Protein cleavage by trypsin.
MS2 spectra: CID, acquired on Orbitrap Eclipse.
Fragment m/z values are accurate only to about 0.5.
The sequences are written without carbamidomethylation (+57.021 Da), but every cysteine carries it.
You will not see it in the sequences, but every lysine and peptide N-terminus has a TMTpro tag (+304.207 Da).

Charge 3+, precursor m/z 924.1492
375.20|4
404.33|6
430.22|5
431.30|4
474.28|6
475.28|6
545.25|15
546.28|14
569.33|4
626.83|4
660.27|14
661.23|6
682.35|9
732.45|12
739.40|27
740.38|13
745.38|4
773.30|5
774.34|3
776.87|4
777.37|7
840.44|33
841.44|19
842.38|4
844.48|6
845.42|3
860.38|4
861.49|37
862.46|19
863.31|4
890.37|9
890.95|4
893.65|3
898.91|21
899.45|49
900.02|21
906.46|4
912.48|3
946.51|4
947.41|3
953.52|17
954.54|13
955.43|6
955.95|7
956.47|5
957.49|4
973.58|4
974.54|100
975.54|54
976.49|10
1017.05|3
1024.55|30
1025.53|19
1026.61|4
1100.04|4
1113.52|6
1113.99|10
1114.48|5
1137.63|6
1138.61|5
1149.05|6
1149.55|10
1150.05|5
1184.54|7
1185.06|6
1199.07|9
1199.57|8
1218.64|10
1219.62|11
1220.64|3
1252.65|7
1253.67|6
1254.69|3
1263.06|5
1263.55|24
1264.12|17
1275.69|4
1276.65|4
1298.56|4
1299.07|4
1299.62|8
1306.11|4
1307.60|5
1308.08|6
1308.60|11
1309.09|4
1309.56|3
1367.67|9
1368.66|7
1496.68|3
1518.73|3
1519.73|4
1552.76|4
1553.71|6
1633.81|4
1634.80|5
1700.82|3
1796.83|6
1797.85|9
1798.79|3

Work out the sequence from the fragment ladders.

The precursor ion (m/z 924.1492, charge 3+) has a neutral mass of 2769.426 Da.

Take water plus a proton (19.018) as the start and read the y series from the C-terminus:
y? 375.20: +356.18 = a gap (residues unknown)
y? 474.28: +99.08 = V
y? 545.25: +70.97 = A
y? 682.35: +137.10 = H
y? 739.40: +57.05 = G
y? 840.44: +101.04 = T
y? 953.52: +113.08 = L/I
y? 1024.55: +71.03 = A
y? 1137.63: +113.08 = L/I
y? 1252.65: +115.02 = D
y? 1367.67: +115.02 = D
y? 1552.76: +185.09 = a gap that fits A + N, or G + Q (order open)
y? 1796.83: +244.07 = a gap that fits D + E, or F + P, or L/I + M, or M(+15.99) + P (order open)
Gap between the last y ion and the whole peptide (MH+): 973.60 = a gap (residues unknown)

b series | from N-terminus | start H+ (1.007):
b1 404.33: +403.32 = V with the terminal +304.21
b2 475.28: +70.95 = A
b? 732.45: +257.17 = a gap that fits A + W, or C(+57.02) + P, or E + Q, or R + T (order open)
b? 861.49: +129.04 = E
b? 974.54: +113.05 = L/I
b? 1218.64: +244.10 = a gap that fits D + E, or F + P, or L/I + M, or M(+15.99) + P (order open)
b? 1275.69: +57.05 = G
b? 1518.73: +243.04 = a gap that fits D + Q, or E + N, or G + W, or R + S (order open)
b? 1633.81: +115.08 = D

Across the two ladders, b 1275.69 to the complement of y 1367.67: 128.08 = Q

The steps fix VA<257.17>EL<244.10>GQDDLALTGHAV<356.18>, where a mass stands for residues that they leave open. L is written for L/I.

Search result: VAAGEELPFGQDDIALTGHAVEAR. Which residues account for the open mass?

The gap of 257.17 is AGE, calculated 257.101.
The gap of 244.10 is PF, calculated 244.121.
The gap of 356.18 is EAR, calculated 356.181.
The whole peptide comes to 2769.426 Da, against 2769.426 measured.

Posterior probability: 0.99
Marked peaks:
y3 375.20
b1 404.33
y4 474.28
b2 475.28
y5 545.25
y11^2 569.33
y12^2 626.83
y6 682.35
b5 732.45
y7 739.40
y7 isotope 740.38
y15^2 776.87
y8 840.44
y8 isotope 841.44
b6 861.49
b6 isotope 862.46
y17^2 899.45
y9 953.52
y9 isotope 954.54
b7 974.54
b7 isotope 975.54
y10 1024.55
y10 isotope 1025.53
b19^2 1113.99
y11 1137.63
y11 isotope 1138.61
b20^2 1149.55
b21^2 1199.07
b9 1218.64
y12 1252.65
y12 isotope 1253.67
b22^2 1263.55
b10 1275.69
y13 1367.67
y13 isotope 1368.66
b12 1518.73
b12 isotope 1519.73
y15 1552.76
b13 1633.81
b13 isotope 1634.80
y17 1796.83